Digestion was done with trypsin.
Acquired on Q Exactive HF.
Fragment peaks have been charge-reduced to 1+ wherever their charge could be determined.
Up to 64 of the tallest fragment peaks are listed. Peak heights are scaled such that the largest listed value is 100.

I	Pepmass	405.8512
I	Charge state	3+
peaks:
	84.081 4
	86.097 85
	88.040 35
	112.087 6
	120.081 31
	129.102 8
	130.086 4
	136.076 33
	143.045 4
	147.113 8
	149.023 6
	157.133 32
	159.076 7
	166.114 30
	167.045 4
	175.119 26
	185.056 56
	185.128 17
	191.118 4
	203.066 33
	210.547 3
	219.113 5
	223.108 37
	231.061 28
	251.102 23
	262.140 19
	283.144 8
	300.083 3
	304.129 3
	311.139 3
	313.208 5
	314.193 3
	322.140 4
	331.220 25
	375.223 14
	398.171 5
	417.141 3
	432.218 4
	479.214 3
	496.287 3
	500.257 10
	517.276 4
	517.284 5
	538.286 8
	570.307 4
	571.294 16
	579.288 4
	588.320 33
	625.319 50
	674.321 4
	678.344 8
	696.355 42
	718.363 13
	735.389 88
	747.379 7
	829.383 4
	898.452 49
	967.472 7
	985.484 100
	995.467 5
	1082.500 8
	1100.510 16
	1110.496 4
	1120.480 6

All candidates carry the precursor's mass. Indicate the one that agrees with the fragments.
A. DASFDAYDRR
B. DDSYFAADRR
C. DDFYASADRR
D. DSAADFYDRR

(B)

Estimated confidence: confident
Peak labels: 985.484 [y8] | 735.389 [y6] | 898.452 [y7] | 223.108 [internal-SY-28] | 88.040 [a1] | 203.066 [a2] | 136.076 [immonium Y] | 588.320 [y5] | 120.081 [immonium F] | 166.114 [y2(2+)] | 231.061 [b2] | 175.119 [y1] | 331.220 [y2] | 251.102 [internal-SY] | 1100.510 [y9] | 571.294 [y5-17] | 718.363 [y6-17] | 500.257 [y4-17] | 283.144 [internal-YF-28] | 1082.500 [y9-18] | 967.472 [y8-18] | 112.087 [immonium R-17] | 517.284 [y4] | 219.113 [internal-FA] | 398.171 [internal-SYF] | 313.208 [y2-18] | 570.307 [y5-18] | 191.118 [internal-FA-28] | 314.193 [y2-17] | 300.083 [b3-18] | 311.139 [internal-YF]